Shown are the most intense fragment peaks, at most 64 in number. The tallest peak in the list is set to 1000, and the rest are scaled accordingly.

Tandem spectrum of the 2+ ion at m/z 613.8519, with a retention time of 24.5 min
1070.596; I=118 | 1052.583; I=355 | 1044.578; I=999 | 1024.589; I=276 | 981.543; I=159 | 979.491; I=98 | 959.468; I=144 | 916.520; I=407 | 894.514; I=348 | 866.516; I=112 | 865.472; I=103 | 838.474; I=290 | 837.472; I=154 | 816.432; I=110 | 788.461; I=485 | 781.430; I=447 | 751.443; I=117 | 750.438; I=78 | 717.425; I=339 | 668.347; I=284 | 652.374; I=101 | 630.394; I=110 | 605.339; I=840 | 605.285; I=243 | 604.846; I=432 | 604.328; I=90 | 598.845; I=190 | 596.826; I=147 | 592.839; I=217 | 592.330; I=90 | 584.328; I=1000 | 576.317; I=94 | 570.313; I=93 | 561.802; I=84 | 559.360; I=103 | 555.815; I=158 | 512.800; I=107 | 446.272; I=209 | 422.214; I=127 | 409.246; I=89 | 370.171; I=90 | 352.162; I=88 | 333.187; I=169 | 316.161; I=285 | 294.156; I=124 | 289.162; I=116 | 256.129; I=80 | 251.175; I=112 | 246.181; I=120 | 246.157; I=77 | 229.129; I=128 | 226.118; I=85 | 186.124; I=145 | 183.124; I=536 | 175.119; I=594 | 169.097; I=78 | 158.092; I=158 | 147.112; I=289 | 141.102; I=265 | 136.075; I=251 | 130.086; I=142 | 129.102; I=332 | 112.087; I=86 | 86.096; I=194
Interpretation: (+26)-RQQASAIISAR
Estimated confidence: 90%
Modified residues: an acetaldehyde adduct on the N-terminus | Monoisotopic mass: 1225.6891 Da | Mass error: +0.1 ppm | Measured neutral mass: 1225.689 Da | Residues the ladder does not order: none
Peak annotations: 86.096 is immonium L/I | 112.087 is immonium R-NH3 | 158.092 is y1-NH3 | 175.119 is y1 | 183.124 is b1 | 229.129 is y2-NH3 | 246.157 is y2 | 294.156 is b2-NH3 | 316.161 is y3-NH3 | 333.187 is y3 | 422.214 is b3-NH3 | 446.272 is y4 | 559.360 is y5 | 604.846 is precursor-H2O^2 | 605.339 is precursor-NH3^2 | 630.394 is y6 | 668.347 is b6 | 717.425 is y7 | 781.430 is b7 | 788.461 is y8 | 866.516 is a8 | 894.514 is b8 | 916.520 is y9 | 981.543 is b9 | 1024.589 is a10 | 1044.578 is y10 | 1052.583 is b10

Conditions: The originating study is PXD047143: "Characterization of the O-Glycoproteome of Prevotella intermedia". The sample originates from Prevotella intermedia ATCC 25611 = DSM 20706. Conditions of this sample: strain: ATCC 25611. Digestion protease: trypsin. Spectra from Orbitrap Fusion Lumos.